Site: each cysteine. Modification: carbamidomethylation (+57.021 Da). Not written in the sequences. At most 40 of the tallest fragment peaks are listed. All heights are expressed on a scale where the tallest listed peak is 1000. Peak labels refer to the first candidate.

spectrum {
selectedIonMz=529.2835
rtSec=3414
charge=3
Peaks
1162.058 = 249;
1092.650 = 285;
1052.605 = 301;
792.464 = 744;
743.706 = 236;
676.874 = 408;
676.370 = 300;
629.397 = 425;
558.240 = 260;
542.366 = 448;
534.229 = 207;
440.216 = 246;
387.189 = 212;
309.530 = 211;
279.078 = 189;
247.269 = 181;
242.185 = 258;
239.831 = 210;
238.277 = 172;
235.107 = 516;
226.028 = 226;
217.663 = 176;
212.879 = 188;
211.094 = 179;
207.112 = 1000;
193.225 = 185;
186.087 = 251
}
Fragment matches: 542.366 y5; 629.397 y6 +S; 792.464 y7 +Y; 1052.605 y9 +FL; 676.370 y12^2+ +ANN; 235.107 b2 +AY; 534.229 b5 +ANN; 242.185 y2-H2O; 207.112 a2; 186.087 int AN; 676.874 y12^2+ isotope
Putative peptide: AYANNFLYSPGKLK
Probability: 0.90
Modified residues: none; Mass error: -0.9 ppm; Cleavages seen: 5 of 13; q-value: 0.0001

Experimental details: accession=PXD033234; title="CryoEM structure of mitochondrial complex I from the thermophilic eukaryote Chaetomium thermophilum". The sample was sourced from Thermochaetoides thermophila. Sample conditions: material: purified mitochondrial complex I. The digesting enzyme was trypsin. Instrument: Orbitrap Fusion Lumos, HCD.